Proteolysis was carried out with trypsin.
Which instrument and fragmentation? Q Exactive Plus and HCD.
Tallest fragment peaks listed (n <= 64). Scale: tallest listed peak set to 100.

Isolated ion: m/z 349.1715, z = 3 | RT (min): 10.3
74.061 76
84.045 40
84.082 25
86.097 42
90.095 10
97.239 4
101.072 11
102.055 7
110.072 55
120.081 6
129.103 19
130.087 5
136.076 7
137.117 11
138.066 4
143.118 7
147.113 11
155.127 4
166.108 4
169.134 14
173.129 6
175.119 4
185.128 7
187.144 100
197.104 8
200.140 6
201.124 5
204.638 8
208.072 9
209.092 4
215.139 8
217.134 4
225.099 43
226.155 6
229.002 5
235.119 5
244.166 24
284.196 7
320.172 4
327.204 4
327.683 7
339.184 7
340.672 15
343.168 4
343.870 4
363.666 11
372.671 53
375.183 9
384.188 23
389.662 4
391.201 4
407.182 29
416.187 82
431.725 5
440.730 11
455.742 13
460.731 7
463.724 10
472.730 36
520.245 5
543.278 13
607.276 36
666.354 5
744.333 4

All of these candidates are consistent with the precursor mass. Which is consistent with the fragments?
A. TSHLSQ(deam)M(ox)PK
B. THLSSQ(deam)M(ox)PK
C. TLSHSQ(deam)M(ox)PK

(C)

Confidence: secure, 99%
Peak labels: y1^2 74.061 | imm K-NH3 84.082 | imm L/I 86.097 | imm H 110.072 | y1-H2O 129.103 | y1-NH3 130.087 | y1 147.113 | int LS-CO 173.129 | a2 187.144 | int SH-CO 197.104 | int LS 201.124 | b2 215.139 | int SH 225.099 | y2-H2O 226.155 | y2 244.166 | y3-CH4SO 327.204 | y6-CH4SO^2 340.672 | precursor-H2O^3 343.168 | y6-H2O^2 363.666 | y6^2 372.671 | y7-CH4SO^2 384.188 | y3 391.201 | y7-H2O^2 407.182 | y7^2 416.187 | y8-CH4SO^2 440.730 | y8-H2O^2 463.724 | y8^2 472.730 | y4 520.245 | y5-CH4SO 543.278 | y5 607.276 | y6 744.333